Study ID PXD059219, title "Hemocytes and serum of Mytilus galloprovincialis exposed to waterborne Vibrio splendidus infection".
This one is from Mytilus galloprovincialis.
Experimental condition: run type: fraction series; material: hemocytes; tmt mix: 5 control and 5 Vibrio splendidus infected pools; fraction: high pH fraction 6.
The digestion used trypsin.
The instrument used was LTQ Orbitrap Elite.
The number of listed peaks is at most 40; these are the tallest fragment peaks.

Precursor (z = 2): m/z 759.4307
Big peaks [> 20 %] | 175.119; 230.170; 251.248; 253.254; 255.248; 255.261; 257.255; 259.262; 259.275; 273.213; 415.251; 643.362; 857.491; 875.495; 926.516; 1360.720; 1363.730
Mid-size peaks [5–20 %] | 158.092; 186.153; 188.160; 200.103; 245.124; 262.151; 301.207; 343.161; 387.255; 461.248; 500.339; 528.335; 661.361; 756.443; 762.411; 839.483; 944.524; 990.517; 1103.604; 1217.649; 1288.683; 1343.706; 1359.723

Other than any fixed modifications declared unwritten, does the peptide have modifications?
Modified: yes (a TMT 6/10/11-plex tag on the N-terminus).

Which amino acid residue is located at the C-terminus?
Arginine [R].

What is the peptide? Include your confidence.
(+229.16)-ANIDLTSLAQSR (99%)

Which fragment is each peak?
- 158.092: y1-NH3
- 175.119: y1
- 230.170: tag ion
- 245.124: y2-NH3
- 262.151: y2
- 273.213: a1
- 301.207: b1
- 343.161: int(NID)
- 387.255: a2
- 415.251: b2
- 461.248: y4
- 500.339: a3
- 528.335: b3
- 643.362: b4
- 661.361: y6
- 756.443: b5
- 762.411: y7
- 839.483: b6-H2O
- 857.491: b6
- 875.495: y8
- 926.516: b7-H2O
- 944.524: b7
- 990.517: y9
- 1103.604: y10
- 1217.649: y11

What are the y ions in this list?
y1, y2, y4, y6, y7, y8, y9, y10 and y11.

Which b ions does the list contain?
b1, b2, b3, b4, b5, b6 and b7.

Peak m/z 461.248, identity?
That's y4 at m/z 461.248, in other words the last 4 residues (AQSR), charge 1+.